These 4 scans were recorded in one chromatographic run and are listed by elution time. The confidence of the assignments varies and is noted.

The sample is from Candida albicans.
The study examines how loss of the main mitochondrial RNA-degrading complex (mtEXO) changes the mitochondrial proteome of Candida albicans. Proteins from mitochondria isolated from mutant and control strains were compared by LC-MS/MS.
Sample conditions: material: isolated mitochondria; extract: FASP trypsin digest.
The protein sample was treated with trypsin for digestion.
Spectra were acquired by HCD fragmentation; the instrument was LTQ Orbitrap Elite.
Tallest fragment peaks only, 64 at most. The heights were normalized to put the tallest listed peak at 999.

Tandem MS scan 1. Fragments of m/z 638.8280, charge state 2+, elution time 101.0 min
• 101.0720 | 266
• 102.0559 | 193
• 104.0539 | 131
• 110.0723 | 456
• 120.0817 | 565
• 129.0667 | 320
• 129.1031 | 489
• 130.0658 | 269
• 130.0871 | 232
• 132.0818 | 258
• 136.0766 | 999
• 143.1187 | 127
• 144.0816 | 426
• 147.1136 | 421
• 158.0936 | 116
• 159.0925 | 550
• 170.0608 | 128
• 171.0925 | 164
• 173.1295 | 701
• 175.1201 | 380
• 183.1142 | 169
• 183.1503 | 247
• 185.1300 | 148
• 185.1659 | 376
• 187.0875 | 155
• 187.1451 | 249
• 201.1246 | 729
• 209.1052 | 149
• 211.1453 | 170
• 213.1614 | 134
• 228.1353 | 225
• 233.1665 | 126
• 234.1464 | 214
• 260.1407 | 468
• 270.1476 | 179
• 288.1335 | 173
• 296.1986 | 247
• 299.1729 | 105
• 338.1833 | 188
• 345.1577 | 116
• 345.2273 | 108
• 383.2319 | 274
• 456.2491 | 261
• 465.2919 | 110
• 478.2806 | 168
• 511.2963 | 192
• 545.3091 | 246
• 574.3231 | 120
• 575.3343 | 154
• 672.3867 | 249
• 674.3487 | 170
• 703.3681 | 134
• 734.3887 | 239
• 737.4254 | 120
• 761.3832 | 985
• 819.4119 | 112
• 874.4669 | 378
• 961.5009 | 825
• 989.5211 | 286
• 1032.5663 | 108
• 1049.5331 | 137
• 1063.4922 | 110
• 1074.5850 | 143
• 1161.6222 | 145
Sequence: TWGIEIDEVSK
Certainty: strong
PTMs: none | Calculated mass: 1275.6347 Da | Share of listed intensity explained: 19% | Bonds covered: 5 of 10
Ion assignments:
• 101.0720 | 266 unassigned
• 102.0559 | 193 imm. E
• 104.0539 | 131 unassigned
• 110.0723 | 456 unassigned
• 120.0817 | 565 unassigned
• 129.0667 | 320 unassigned
• 129.1031 | 489 y1-H2O
• 130.0658 | 269 unassigned
• 130.0871 | 232 y1-NH3
• 132.0818 | 258 unassigned
• 136.0766 | 999 unassigned
• 143.1187 | 127 unassigned
• 144.0816 | 426 unassigned
• 147.1136 | 421 y1
• 158.0936 | 116 unassigned
• 159.0925 | 550 imm. W
• 170.0608 | 128 unassigned
• 171.0925 | 164 unassigned
• 173.1295 | 701 unassigned
• 175.1201 | 380 unassigned
• 183.1142 | 169 unassigned
• 183.1503 | 247 unassigned
• 185.1300 | 148 unassigned
• 185.1659 | 376 unassigned
• 187.0875 | 155 unassigned
• 187.1451 | 249 unassigned
• 201.1246 | 729 unassigned
• 209.1052 | 149 unassigned
• 211.1453 | 170 unassigned
• 213.1614 | 134 unassigned
• 228.1353 | 225 unassigned
• 233.1665 | 126 unassigned
• 234.1464 | 214 y2
• 260.1407 | 468 a2
• 270.1476 | 179 unassigned
• 288.1335 | 173 b2
• 296.1986 | 247 unassigned
• 299.1729 | 105 unassigned
• 338.1833 | 188 unassigned
• 345.1577 | 116 b3
• 345.2273 | 108 unassigned
• 383.2319 | 274 unassigned
• 456.2491 | 261 unassigned
• 465.2919 | 110 unassigned
• 478.2806 | 168 unassigned
• 511.2963 | 192 unassigned
• 545.3091 | 246 unassigned
• 574.3231 | 120 unassigned
• 575.3343 | 154 unassigned
• 672.3867 | 249 unassigned
• 674.3487 | 170 unassigned
• 703.3681 | 134 unassigned
• 734.3887 | 239 unassigned
• 737.4254 | 120 unassigned
• 761.3832 | 985 unassigned
• 819.4119 | 112 y7
• 874.4669 | 378 unassigned
• 961.5009 | 825 unassigned
• 989.5211 | 286 y9
• 1032.5663 | 108 unassigned
• 1049.5331 | 137 unassigned
• 1063.4922 | 110 unassigned
• 1074.5850 | 143 unassigned
• 1161.6222 | 145 unassigned
Looks chimeric with: LSISISEAEVAR (2+), giving y1 175.1201, b2 201.1246, y3 345.2273, y5 545.3091, y6 674.3487, y7 761.3832, y8 874.4669, y9 961.5009, y10 1074.5850, y11 1161.6222

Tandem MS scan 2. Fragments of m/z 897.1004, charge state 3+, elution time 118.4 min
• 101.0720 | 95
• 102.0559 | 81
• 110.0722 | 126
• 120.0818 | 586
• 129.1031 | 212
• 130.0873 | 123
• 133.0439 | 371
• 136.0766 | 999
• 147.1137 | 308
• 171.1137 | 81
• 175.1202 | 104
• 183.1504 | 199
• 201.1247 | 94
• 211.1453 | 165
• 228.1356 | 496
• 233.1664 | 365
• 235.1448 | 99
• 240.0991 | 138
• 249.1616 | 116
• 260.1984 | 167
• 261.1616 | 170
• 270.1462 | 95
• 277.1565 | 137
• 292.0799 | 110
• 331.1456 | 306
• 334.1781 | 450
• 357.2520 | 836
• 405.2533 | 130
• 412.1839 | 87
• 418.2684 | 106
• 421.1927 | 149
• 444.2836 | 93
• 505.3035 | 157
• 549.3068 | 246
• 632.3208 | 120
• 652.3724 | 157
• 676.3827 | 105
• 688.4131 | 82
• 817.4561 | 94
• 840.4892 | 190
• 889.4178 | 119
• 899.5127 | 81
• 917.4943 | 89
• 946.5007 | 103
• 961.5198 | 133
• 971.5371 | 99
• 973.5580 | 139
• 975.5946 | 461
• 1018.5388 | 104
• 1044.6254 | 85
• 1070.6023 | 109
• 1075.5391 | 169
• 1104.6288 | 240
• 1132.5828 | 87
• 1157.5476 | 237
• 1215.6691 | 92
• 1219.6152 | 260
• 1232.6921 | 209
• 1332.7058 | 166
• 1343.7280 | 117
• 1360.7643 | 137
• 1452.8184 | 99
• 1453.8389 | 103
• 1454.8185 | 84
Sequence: LFC(+57.02)ISGHVNEPC(+57.02)TVEEEMSIPLK
Certainty: strong
PTMs: carbamidomethylation on C3 and carbamidomethylation on C12 | Calculated mass: 2688.2597 Da | Share of listed intensity explained: 34% | Bonds covered: 10 of 22
Ion assignments:
• 101.0720 | 95 unassigned
• 102.0559 | 81 imm. E
• 110.0722 | 126 imm. H
• 120.0818 | 586 imm. F
• 129.1031 | 212 y1-H2O
• 130.0873 | 123 y1-NH3
• 133.0439 | 371 imm. C(cam)
• 136.0766 | 999 unassigned
• 147.1137 | 308 y1
• 171.1137 | 81 unassigned
• 175.1202 | 104 unassigned
• 183.1504 | 199 unassigned
• 201.1247 | 94 unassigned
• 211.1453 | 165 unassigned
• 228.1356 | 496 unassigned
• 233.1664 | 365 a2
• 235.1448 | 99 unassigned
• 240.0991 | 138 unassigned
• 249.1616 | 116 unassigned
• 260.1984 | 167 y2
• 261.1616 | 170 b2
• 270.1462 | 95 unassigned
• 277.1565 | 137 unassigned
• 292.0799 | 110 unassigned
• 331.1456 | 306 unassigned
• 334.1781 | 450 unassigned
• 357.2520 | 836 y3
• 405.2533 | 130 unassigned
• 412.1839 | 87 unassigned
• 418.2684 | 106 unassigned
• 421.1927 | 149 b3
• 444.2836 | 93 unassigned
• 505.3035 | 157 unassigned
• 549.3068 | 246 unassigned
• 632.3208 | 120 unassigned
• 652.3724 | 157 unassigned
• 676.3827 | 105 unassigned
• 688.4131 | 82 y6
• 817.4561 | 94 y7
• 840.4892 | 190 unassigned
• 889.4178 | 119 unassigned
• 899.5127 | 81 unassigned
• 917.4943 | 89 unassigned
• 946.5007 | 103 y8
• 961.5198 | 133 unassigned
• 971.5371 | 99 unassigned
• 973.5580 | 139 unassigned
• 975.5946 | 461 unassigned
• 1018.5388 | 104 unassigned
• 1044.6254 | 85 unassigned
• 1070.6023 | 109 unassigned
• 1075.5391 | 169 y9
• 1104.6288 | 240 unassigned
• 1132.5828 | 87 unassigned
• 1157.5476 | 237 b10
• 1215.6691 | 92 unassigned
• 1219.6152 | 260 unassigned
• 1232.6921 | 209 unassigned
• 1332.7058 | 166 unassigned
• 1343.7280 | 117 unassigned
• 1360.7643 | 137 unassigned
• 1452.8184 | 99 unassigned
• 1453.8389 | 103 unassigned
• 1454.8185 | 84 unassigned
Looks chimeric with: LNIPATIVMPTPTPSIK (2+), giving b2 228.1356, y4 444.2836, y8 840.4892, y10 1070.6023, y14 1452.8184

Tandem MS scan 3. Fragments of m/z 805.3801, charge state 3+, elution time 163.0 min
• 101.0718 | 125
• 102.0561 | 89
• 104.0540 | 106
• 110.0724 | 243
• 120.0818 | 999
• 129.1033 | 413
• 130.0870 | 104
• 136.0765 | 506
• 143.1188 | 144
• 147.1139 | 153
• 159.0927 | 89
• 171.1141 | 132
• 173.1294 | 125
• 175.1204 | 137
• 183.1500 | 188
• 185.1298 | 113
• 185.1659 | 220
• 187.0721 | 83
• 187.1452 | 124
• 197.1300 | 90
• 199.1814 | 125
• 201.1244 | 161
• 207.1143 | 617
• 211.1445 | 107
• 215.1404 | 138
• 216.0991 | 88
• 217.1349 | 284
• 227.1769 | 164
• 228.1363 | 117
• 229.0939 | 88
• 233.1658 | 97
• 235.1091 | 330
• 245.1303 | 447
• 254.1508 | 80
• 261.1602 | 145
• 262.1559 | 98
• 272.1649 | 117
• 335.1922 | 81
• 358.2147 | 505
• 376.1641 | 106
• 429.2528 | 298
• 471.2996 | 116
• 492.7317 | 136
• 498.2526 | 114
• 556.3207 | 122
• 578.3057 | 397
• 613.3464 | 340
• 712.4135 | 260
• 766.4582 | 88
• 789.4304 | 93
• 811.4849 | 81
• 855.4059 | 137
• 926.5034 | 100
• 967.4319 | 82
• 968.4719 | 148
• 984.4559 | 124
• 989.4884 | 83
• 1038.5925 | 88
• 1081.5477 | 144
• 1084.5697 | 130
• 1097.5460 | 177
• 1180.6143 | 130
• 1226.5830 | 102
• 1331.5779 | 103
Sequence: SFINNFLTFTNTNWDEHWK
Certainty: weak
Ion assignments:
• 101.0718 | 125 unassigned
• 102.0561 | 89 imm. E
• 104.0540 | 106 unassigned
• 110.0724 | 243 imm. H
• 120.0818 | 999 imm. F
• 129.1033 | 413 y1-H2O
• 130.0870 | 104 y1-NH3
• 136.0765 | 506 unassigned
• 143.1188 | 144 unassigned
• 147.1139 | 153 y1
• 159.0927 | 89 imm. W
• 171.1141 | 132 unassigned
• 173.1294 | 125 unassigned
• 175.1204 | 137 unassigned
• 183.1500 | 188 unassigned
• 185.1298 | 113 unassigned
• 185.1659 | 220 unassigned
• 187.0721 | 83 unassigned
• 187.1452 | 124 unassigned
• 197.1300 | 90 unassigned
• 199.1814 | 125 unassigned
• 201.1244 | 161 unassigned
• 207.1143 | 617 a2
• 211.1445 | 107 unassigned
• 215.1404 | 138 unassigned
• 216.0991 | 88 unassigned
• 217.1349 | 284 unassigned
• 227.1769 | 164 unassigned
• 228.1363 | 117 unassigned
• 229.0939 | 88 unassigned
• 233.1658 | 97 unassigned
• 235.1091 | 330 b2
• 245.1303 | 447 unassigned
• 254.1508 | 80 unassigned
• 261.1602 | 145 unassigned
• 262.1559 | 98 unassigned
• 272.1649 | 117 unassigned
• 335.1922 | 81 unassigned
• 358.2147 | 505 unassigned
• 376.1641 | 106 NNF internal
• 429.2528 | 298 unassigned
• 471.2996 | 116 unassigned
• 492.7317 | 136 unassigned
• 498.2526 | 114 unassigned
• 556.3207 | 122 unassigned
• 578.3057 | 397 unassigned
• 613.3464 | 340 unassigned
• 712.4135 | 260 unassigned
• 766.4582 | 88 unassigned
• 789.4304 | 93 unassigned
• 811.4849 | 81 unassigned
• 855.4059 | 137 unassigned
• 926.5034 | 100 unassigned
• 967.4319 | 82 unassigned
• 968.4719 | 148 unassigned
• 984.4559 | 124 unassigned
• 989.4884 | 83 unassigned
• 1038.5925 | 88 unassigned
• 1081.5477 | 144 unassigned
• 1084.5697 | 130 unassigned
• 1097.5460 | 177 unassigned
• 1180.6143 | 130 unassigned
• 1226.5830 | 102 unassigned
• 1331.5779 | 103 unassigned
Looks chimeric with: QATFHAEQAIAYGTDVVGGINPR (3+), giving y1 175.1204, y5 556.3207, y7 712.4135, y9 926.5034, b9 984.4559, y11 1084.5697

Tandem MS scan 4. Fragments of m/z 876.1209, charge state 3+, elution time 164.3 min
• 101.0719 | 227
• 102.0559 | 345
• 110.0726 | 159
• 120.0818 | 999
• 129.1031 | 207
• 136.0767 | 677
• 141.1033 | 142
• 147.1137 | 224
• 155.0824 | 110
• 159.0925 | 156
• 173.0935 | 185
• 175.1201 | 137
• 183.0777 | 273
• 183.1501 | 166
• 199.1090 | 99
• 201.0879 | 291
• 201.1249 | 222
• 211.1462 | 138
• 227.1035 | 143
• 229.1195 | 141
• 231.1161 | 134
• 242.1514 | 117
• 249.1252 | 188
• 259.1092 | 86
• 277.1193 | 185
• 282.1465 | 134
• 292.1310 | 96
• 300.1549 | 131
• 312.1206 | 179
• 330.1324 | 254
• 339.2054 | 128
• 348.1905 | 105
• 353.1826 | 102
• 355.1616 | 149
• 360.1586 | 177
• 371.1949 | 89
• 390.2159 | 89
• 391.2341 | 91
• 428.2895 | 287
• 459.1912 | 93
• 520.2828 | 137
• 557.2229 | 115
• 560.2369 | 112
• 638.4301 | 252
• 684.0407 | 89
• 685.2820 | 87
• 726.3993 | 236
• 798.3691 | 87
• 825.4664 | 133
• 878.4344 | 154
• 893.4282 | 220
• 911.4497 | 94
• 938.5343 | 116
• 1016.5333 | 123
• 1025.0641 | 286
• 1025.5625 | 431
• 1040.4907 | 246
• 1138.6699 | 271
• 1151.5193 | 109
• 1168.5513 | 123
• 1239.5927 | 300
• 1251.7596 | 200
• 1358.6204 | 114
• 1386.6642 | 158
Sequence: EAEFTPEQSDQIISLLVHQLNSK
Certainty: strong
PTMs: none | Calculated mass: 2625.3286 Da | Share of listed intensity explained: 47% | Bonds covered: 9 of 22
Ion assignments:
• 101.0719 | 227 imm. Q
• 102.0559 | 345 a1
• 110.0726 | 159 imm. H
• 120.0818 | 999 imm. F
• 129.1031 | 207 y1-H2O
• 136.0767 | 677 unassigned
• 141.1033 | 142 unassigned
• 147.1137 | 224 y1
• 155.0824 | 110 unassigned
• 159.0925 | 156 unassigned
• 173.0935 | 185 a2
• 175.1201 | 137 unassigned
• 183.0777 | 273 b2-H2O
• 183.1501 | 166 unassigned
• 199.1090 | 99 unassigned
• 201.0879 | 291 b2
• 201.1249 | 222 unassigned
• 211.1462 | 138 unassigned
• 227.1035 | 143 unassigned
• 229.1195 | 141 unassigned
• 231.1161 | 134 unassigned
• 242.1514 | 117 unassigned
• 249.1252 | 188 unassigned
• 259.1092 | 86 unassigned
• 277.1193 | 185 unassigned
• 282.1465 | 134 unassigned
• 292.1310 | 96 unassigned
• 300.1549 | 131 unassigned
• 312.1206 | 179 b3-H2O
• 330.1324 | 254 b3
• 339.2054 | 128 unassigned
• 348.1905 | 105 y3
• 353.1826 | 102 unassigned
• 355.1616 | 149 PEQ internal
• 360.1586 | 177 unassigned
• 371.1949 | 89 unassigned
• 390.2159 | 89 unassigned
• 391.2341 | 91 unassigned
• 428.2895 | 287 unassigned
• 459.1912 | 93 b4-H2O
• 520.2828 | 137 unassigned
• 557.2229 | 115 PEQSD internal
• 560.2369 | 112 b5-H2O
• 638.4301 | 252 unassigned
• 684.0407 | 89 unassigned
• 685.2820 | 87 PEQSDQ internal
• 726.3993 | 236 y6
• 798.3691 | 87 unassigned
• 825.4664 | 133 y7
• 878.4344 | 154 unassigned
• 893.4282 | 220 unassigned
• 911.4497 | 94 unassigned
• 938.5343 | 116 unassigned
• 1016.5333 | 123 y18-NH3²⁺
• 1025.0641 | 286 y18²⁺
• 1025.5625 | 431 y18²⁺ iso1
• 1040.4907 | 246 unassigned
• 1138.6699 | 271 y10
• 1151.5193 | 109 unassigned
• 1168.5513 | 123 unassigned
• 1239.5927 | 300 unassigned
• 1251.7596 | 200 y11
• 1358.6204 | 114 unassigned
• 1386.6642 | 158 unassigned